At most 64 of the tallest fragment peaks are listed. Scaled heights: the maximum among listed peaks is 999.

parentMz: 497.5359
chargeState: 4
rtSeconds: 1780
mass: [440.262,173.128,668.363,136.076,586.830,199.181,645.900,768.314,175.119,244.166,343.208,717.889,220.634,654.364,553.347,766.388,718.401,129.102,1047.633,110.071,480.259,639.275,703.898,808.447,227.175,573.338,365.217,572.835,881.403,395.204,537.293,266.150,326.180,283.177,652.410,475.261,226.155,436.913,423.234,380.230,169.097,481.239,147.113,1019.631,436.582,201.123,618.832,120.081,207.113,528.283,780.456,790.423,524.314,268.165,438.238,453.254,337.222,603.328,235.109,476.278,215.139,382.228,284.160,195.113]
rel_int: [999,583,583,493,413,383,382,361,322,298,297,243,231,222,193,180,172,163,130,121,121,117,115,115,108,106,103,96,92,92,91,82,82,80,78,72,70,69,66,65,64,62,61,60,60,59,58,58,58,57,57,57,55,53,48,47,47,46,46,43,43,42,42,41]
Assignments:
* 175.119 = y1 +R
* 343.208 = y3 +PA
* 440.262 = y4 +P
* 220.634 = y4++
* 553.347 = y5 +L
* 652.410 = y6 +V
* 808.447 = b7
* 453.254 = b8++ +P
* 537.293 = b10++ +PA
* 586.830 = b11++ +V
* 668.363 = b12++ +Y
* 717.889 = b13++ +V
* 326.180 = y3-NH3
* 423.234 = y4-NH3
* 654.364 = b6-NH3
* 790.423 = b7-H2O
* 528.283 = b10-H2O++
* 169.097 = int PA
* 195.113 = int PP
* 266.150 = int PPA
* 268.165 = int PAV
* 365.217 = int PPAV
* 110.071 = imm. H
* 136.076 = imm. Y
Best hit: SREVAKHPPAVYVLPPAR
Estimated confidence: high, 99%
Explained intensity: 51%
Observed mass: 1986.114 Da
Order taken from the database: S1-H7, P9-A10, P16-A17

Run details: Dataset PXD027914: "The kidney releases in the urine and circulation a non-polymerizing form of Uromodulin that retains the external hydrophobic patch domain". Organism of origin: Homo sapiens. Immunoprecipitation with anti-THP+EHP antibody; urea denaturation, TCEP reduction, chloroacetamide alkylation, PNGase F deglycosylation, trypsin/LysC or chymotrypsin digestion, C18 cleanup; Orbitrap Fusion Lumos (CID or EThcD) or Exploris 480 with FAIMS. Conditions of this sample: material: urine; method: Orbitrap Exploris 480, FAIMS 3 compensation voltages, 180 min gradient. Cleavage enzyme: trypsin. Spectra were acquired by HCD fragmentation.